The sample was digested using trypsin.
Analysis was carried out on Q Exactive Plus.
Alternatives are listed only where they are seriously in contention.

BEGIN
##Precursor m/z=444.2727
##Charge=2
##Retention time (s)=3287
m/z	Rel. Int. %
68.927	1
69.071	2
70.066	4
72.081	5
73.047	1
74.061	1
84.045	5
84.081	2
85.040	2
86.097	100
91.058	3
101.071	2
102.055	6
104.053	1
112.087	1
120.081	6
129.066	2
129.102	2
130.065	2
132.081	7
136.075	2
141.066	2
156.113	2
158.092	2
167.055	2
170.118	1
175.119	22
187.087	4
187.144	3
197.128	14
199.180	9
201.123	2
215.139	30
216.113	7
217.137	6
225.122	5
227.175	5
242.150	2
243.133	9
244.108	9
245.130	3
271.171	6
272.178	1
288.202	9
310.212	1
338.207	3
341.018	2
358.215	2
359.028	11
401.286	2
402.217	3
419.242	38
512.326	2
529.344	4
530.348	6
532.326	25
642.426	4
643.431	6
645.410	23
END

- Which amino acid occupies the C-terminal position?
  Residue: arginine (R).

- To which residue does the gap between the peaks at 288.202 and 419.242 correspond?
  It works out to 131.040, which fits methionine (M) (residue mass 131.040).

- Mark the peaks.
  E-18 immonium	84.045
L/I immonium	86.097
a1	102.055
M immonium	104.053
R-17 immonium	112.087
y1-17	158.092
y1	175.119
int LL-28	199.180
a2	215.139
int IM-28	217.137
b2-18	225.122
int LL	227.175
b2	243.133
int IM	245.130
y2	288.202
b3-18	338.207
int LIM	358.215
y3-17	402.217
y3	419.242
y4	532.326
y5	645.410

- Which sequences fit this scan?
  ELLIMIR, almost certain

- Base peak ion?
  You are looking at L/I immonium at m/z 86.097, which corresponds to the immonium ion of leucine or isoleucine.

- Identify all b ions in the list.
  b2.